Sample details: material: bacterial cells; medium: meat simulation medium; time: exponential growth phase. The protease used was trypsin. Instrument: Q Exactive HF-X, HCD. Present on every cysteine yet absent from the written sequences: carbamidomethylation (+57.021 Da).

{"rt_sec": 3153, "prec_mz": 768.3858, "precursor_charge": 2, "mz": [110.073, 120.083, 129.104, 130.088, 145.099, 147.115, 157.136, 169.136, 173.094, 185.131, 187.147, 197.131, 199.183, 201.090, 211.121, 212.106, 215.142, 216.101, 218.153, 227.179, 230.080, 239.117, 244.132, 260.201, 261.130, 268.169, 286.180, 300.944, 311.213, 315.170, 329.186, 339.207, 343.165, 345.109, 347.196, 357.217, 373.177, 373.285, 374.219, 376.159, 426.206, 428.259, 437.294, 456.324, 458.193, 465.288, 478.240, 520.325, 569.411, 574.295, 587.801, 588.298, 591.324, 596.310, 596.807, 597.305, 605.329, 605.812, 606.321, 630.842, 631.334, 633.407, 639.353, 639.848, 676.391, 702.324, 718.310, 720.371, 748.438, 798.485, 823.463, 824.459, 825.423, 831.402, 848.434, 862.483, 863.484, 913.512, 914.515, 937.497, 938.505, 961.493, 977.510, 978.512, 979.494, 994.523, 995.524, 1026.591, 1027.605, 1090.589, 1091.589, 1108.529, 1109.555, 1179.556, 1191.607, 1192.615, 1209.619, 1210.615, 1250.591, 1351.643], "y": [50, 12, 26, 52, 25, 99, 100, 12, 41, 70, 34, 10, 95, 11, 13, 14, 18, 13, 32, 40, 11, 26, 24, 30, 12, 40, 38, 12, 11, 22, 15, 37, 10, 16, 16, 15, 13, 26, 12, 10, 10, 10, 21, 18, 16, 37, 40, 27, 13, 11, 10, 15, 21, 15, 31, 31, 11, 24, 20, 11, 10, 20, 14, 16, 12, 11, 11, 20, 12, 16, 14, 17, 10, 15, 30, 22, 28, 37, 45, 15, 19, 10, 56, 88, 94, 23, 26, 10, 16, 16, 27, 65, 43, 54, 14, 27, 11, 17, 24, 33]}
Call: AITAAEMQEIMEAK
ID confidence: 99%
Modified residues: none; Elemental formula: C64H110N16O23S2; Monoisotopic mass: 1534.7371 Da; Precursor error: +13.0 ppm; Residues the ladder does not order: A1-I2, E6-M7
Identified fragments: 157.136 -> a2, 147.115 -> y1, 185.131 -> b2, 1179.556 -> y10, 130.088 -> y1-NH3, 478.240 -> y4, 268.169 -> b3-H2O, 286.180 -> b3, 339.207 -> b4-H2O, 1351.643 -> y12, 218.153 -> y2, 848.434 -> y7, 129.104 -> y1-H2O, 1250.591 -> y11, 244.132 -> int TAA, 591.324 -> y5, 720.371 -> y6, 347.196 -> y3, 329.186 -> y3-H2O, 357.217 -> b4, 831.402 -> y7-NH3, 373.177 -> int TAAE, 574.295 -> y5-NH3, 428.259 -> b5
Probably mixed in: IITHPNFNGNTLDNDIM(ox)LIK (3+, m/z 767.07): 227.179 -> b2, 260.201 -> y2, 373.285 -> y3, 465.288 -> b4, 520.325 -> y4, 633.407 -> y5, 676.391 -> b6, 748.438 -> y6, 823.463 -> b7, 862.483 -> y7, 937.497 -> b8, 977.510 -> y8, 994.523 -> b9, 1090.589 -> y9, 1209.619 -> b11